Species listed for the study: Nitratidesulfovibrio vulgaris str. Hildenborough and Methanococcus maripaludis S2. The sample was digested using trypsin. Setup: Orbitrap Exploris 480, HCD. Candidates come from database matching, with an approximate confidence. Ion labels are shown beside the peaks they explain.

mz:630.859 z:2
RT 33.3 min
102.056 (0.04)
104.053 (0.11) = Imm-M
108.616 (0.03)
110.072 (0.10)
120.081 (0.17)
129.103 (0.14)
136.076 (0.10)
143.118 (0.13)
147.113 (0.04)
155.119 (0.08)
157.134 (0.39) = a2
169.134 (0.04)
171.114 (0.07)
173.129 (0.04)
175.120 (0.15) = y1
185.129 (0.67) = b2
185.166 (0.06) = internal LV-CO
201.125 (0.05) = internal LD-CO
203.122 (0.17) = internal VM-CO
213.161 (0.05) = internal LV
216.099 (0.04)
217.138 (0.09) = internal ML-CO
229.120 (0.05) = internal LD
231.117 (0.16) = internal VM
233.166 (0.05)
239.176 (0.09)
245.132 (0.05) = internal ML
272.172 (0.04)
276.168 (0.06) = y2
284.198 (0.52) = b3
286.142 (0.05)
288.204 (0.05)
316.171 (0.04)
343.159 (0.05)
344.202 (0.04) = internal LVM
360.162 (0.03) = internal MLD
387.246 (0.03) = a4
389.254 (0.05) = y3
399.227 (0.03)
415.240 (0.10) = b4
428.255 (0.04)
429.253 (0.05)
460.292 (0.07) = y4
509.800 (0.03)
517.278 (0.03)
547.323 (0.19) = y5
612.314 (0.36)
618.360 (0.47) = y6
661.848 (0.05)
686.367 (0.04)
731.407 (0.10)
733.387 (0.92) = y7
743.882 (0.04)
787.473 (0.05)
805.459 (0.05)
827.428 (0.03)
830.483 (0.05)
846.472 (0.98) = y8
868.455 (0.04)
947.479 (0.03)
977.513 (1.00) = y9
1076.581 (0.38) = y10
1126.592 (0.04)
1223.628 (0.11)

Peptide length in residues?
Its length is 12 residues.

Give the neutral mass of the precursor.
First m/z − 1.00728, then × 2: 1259.703 Da.

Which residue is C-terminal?
R (arginine).

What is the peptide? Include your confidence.
ALVMLDASALTR (near certain, 99%)

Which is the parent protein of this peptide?
Cytidine 5'monophosphate N-acetylneuraminic acid synthetase, putative/polysaccharide biosynthesis protein (DVU_0351, Q72F63, Nitratidesulfovibrio vulgaris), residues 167 to 178.